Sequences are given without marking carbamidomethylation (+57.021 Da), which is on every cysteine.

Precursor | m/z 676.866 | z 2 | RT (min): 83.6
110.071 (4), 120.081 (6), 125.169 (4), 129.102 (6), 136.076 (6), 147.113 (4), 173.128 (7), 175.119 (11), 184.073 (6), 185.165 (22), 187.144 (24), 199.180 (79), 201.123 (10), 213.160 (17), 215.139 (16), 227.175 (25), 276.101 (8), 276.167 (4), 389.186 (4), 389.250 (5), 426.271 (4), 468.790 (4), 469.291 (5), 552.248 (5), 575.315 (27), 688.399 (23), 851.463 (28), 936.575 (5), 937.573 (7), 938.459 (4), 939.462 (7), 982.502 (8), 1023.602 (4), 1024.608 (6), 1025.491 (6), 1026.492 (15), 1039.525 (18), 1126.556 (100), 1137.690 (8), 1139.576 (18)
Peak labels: y(1) +R = 175.119, y(2) +T = 276.167, y(3) +I = 389.250, y(5) +GE = 575.315, y(6) +L = 688.399, y(7) +Y = 851.463, y(8) +M = 982.502, y(9) +G = 1039.525, y(10) +S = 1126.556, b(2) +LI = 227.175, a(2) = 199.180, internal-IS-CO = 173.128, internal-IT-CO = 187.144, internal-IS = 201.123, internal-IT = 215.139, internal-SGM = 276.101, internal-ISGM = 389.186, Y immonium = 136.076
Assignment: LISGMYLGEITR
P(correct): 0.99
Other candidates: none
Modified residues: none
Formula: C60H101N15O18S
Calculated mass: 1351.7170 Da
Share of listed intensity explained: 71%
Bonds covered: 9 of 11
Species: Phaffia rhodozyma
Order taken from the database: G8-E9

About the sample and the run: The sample analysed here came from Phaffia rhodozyma. Sample details: strain: CBS 6938; material: cells; time: 12 h culture; extract: K-ε-GG ubiquitin remnant peptide enrichment. The protease used was trypsin. The instrument in this experiment was Q Exactive HF-X; ions were fragmented by HCD.